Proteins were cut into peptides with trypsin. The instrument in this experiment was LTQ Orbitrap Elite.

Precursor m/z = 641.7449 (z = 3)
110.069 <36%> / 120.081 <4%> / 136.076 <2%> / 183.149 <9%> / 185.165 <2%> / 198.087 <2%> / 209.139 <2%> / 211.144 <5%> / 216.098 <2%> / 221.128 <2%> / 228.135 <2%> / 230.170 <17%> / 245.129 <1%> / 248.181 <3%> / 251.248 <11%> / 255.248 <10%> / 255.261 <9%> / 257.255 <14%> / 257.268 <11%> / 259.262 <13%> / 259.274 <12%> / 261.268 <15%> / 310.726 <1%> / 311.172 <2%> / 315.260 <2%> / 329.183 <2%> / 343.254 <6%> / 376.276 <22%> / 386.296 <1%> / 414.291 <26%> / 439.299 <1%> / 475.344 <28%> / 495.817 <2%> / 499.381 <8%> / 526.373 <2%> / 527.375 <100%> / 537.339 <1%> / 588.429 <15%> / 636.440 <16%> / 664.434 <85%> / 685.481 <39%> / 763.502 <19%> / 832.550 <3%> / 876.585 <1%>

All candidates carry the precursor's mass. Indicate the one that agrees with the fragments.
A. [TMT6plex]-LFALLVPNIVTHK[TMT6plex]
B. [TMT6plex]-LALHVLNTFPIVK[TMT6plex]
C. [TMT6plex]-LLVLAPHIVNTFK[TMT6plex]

The answer is [TMT6plex]-LALHVLNTFPIVK[TMT6plex], option B.

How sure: 99%
Fragment assignments: 376.276 = y1; 475.344 = y2; 588.429 = y3; 685.481 = y4; 832.550 = y5; 343.254 = b1; 414.291 = b2; 527.375 = b3; 664.434 = b4; 763.502 = b5; 876.585 = b6; 495.817 = b7++; 537.339 = b8-H2O++; 315.260 = a1; 386.296 = a2; 499.381 = a3; 636.440 = a4; 183.149 = internal PI-CO; 198.087 = internal NT-H2O; 211.144 = internal PI; 216.098 = internal NT; 228.135 = internal LN; 245.129 = internal FP; 311.172 = internal LNT-H2O; 329.183 = internal LNT; 110.069 = imm. H; 120.081 = imm. F; 230.170 = intact tag